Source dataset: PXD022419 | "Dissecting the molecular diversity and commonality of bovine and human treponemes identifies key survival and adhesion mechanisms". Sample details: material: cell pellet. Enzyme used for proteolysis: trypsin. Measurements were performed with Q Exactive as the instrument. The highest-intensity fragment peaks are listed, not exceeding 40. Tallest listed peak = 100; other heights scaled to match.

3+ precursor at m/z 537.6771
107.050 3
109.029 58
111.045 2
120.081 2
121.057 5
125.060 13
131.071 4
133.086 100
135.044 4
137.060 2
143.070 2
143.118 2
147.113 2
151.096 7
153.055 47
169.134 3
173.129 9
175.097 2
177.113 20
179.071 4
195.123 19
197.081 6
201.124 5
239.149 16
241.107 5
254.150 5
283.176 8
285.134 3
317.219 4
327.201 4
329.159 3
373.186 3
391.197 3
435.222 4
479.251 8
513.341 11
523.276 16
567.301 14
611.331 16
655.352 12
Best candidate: no confident match